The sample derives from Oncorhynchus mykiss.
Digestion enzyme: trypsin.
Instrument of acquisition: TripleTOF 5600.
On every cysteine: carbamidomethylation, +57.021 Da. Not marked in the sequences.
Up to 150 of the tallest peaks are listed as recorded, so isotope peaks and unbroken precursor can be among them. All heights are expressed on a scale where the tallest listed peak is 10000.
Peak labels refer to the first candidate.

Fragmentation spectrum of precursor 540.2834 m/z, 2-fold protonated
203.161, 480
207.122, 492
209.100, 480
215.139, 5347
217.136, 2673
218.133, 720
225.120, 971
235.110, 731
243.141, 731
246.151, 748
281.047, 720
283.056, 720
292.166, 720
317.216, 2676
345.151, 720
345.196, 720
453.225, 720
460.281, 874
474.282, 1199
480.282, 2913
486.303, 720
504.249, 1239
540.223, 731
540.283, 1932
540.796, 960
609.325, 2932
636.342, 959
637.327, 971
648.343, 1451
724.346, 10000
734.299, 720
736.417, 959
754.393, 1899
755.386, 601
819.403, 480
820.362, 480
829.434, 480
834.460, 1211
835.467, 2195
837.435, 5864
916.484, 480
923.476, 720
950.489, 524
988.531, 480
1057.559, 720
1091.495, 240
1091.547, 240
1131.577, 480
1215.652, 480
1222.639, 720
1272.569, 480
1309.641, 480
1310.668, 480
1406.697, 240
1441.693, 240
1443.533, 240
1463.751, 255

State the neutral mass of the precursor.
By the relation M = (m/z − 1.00728) × 2, M is 1078.552 Da.

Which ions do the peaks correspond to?
215.139	a2
225.120	b2-H2O
317.216	y3
453.225	b4-H2O
480.282	y4
540.283	precursor++
609.325	y5
724.346	y6
820.362	b7
837.435	y7

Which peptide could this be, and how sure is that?
  ELLDEYGIK	99%